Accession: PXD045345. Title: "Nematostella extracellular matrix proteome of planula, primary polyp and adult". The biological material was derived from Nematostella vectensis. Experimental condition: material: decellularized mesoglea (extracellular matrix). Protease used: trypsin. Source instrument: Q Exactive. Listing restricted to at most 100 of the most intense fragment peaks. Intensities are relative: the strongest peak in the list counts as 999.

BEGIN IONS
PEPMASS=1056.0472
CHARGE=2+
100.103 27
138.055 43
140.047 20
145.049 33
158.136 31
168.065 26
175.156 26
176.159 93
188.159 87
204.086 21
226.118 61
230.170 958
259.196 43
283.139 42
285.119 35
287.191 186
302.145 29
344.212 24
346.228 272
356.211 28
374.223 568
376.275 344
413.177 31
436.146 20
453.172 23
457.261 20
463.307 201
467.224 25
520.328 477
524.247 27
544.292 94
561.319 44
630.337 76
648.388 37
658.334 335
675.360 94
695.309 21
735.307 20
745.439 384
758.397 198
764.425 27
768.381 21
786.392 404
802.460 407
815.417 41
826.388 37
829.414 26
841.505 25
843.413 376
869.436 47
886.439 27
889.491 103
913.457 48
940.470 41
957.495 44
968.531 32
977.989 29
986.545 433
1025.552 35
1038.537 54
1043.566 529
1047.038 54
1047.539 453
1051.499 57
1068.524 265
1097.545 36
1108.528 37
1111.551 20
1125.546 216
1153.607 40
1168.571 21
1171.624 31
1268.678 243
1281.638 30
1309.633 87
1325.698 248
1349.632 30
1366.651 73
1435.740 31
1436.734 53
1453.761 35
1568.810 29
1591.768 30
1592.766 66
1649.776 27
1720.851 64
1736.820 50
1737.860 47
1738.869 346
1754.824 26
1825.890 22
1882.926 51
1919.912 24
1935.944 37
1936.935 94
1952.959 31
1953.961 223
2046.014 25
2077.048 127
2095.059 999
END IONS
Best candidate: (tmt)-GSP(ox)GNQGPQGPSGPQGSK(tmt)
Reliability: favoured
Measured neutral mass: 2110.080 Da
Explained peaks: y1 +K(tmt) (376.275), y2 +S (463.307), y3 +G (520.328), y4 +Q (648.388), y5 +P (745.439), y6 +G (802.460), y7 +S (889.491), y8 +P (986.545), y9 +G (1043.566), y10 +Q (1171.624), y11 +P (1268.678), y12 +G (1325.698), y13 +Q (1453.761), y16 +P(ox)GN (1737.860), y16 2+ (869.436), b1 +(tmt)-G (287.191), b2 +S (374.223), b4 +P(ox)G (544.292), b5 +N (658.334), b6 +Q (786.392), b7 +G (843.413), b8 +P (940.470), b9 +Q (1068.524), b10 +G (1125.546), b12 +PS (1309.633), b13 +G (1366.651), b15 +PQ (1591.768), y8-H2O (968.531), y9-H2O (1025.552), y10-H2O (1153.607), y13-H2O (1435.740), y13-NH3 (1436.734), y16-NH3 (1720.851), b2-H2O (356.211), b6-H2O (768.381), b7-NH3 (826.388), b9-NH3 (1051.499), b10-NH3 (1108.528), b13-NH3 (1349.632), a1 (259.196), a2 (346.228), a5 (630.337), a6 (758.397), a7 (815.417), a10 (1097.545), a12 (1281.638), p-H2O 2+ (1047.038), p-NH3 2+ (1047.539), int PQ (226.118), int QGP (283.139), int P(ox)GN (285.119), int P(ox)GNQ (413.177), int PQGPS (467.224), int PQGPSG (524.247), intact tag (230.170)